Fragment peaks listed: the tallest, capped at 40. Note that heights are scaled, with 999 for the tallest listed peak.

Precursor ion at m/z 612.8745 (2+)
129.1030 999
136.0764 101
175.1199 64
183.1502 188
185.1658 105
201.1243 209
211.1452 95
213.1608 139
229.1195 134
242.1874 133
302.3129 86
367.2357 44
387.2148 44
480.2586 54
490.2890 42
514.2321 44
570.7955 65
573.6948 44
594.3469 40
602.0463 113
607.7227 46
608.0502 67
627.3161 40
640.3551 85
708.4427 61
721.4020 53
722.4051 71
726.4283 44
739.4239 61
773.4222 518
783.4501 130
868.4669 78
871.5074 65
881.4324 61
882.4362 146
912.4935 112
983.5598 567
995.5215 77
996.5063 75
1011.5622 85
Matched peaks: 490.2890 [y4] | 773.4222 [y6 +PW] | 387.2148 [y6^2] | 983.5598 [y8 +PI] | 242.1874 [b2 +LK] | 129.1030 [y1-H2O] | 514.2321 [internal PWTE] | 627.3161 [internal PWTEL]
Likeliest peptide: LKPIPWTELK
Confidence: probable
Molecular formula: C60H97N13O14; Calculated mass: 1223.7278 Da; Intensity explained: 46%; Bonds covered: 3 of 9; Protein match: NACHT, LRR and PYD domains-containing protein 9 (NLRP9, Q288C4); Protein's organism: Bos taurus; Precursor neutral mass: 1223.734 Da

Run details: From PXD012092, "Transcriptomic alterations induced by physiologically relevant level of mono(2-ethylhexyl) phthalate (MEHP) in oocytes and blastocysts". The sample originates from Bos taurus. Pooled oocytes lysed in 8 M urea, reduced, alkylated, trypsin digested, desalted on Oasis HLB; nanoAcquity UPLC with a T3 HSS C18 column and a 155 min gradient; Q Exactive HF, DDA Top20. Recorded for this sample: material: in vitro matured oocytes (pool of 200). The peptides come from proteins digested with trypsin.